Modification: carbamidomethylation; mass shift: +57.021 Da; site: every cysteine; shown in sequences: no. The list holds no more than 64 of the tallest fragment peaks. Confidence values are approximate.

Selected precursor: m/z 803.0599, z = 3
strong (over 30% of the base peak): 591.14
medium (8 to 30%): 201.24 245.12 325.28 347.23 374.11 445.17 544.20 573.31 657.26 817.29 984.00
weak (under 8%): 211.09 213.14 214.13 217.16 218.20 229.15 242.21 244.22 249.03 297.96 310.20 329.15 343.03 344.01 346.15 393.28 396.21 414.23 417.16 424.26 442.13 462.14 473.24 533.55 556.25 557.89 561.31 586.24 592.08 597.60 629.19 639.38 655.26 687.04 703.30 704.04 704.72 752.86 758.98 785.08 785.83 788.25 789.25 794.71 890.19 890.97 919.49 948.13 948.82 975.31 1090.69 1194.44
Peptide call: EVNVADFGAVPDGRDNTEAFRK - firm, 99%
Modified residues: none | Chemical formula: C103H159N31O36 | Precursor error: +0.6 ppm | Share of listed intensity explained: 13% | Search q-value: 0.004 | Source protein: Putative phage-related protein YobO (yobO, O34433) | Residues: 81-102 | Taxon: Bacillus subtilis | Stretches of unproven order: E1-V2, D6-F7, G8-A9, P11-K22
Assignments:
b(3)-18 325.28
y(15)^2+ 817.29
a(2) 201.24
b(3) 343.03
y(17)^2+ 948.13
b(2) 229.15
y(12)^2+ 703.30
b(4) 442.13
y(13)^2+ 752.86
b(2)-18 211.09

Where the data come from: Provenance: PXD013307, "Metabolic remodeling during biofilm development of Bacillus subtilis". The material is from Bacillus subtilis subsp. subtilis NCIB 3610 = ATCC 6051 = DSM 10. Recorded for this sample: strain: NCIB 3610; material: pellicle biofilm cells; time: 28 h. The proteins were cleaved with trypsin. Fragmentation: HCD. Low-resolution MS/MS; allow 0.5 m/z on fragment masses.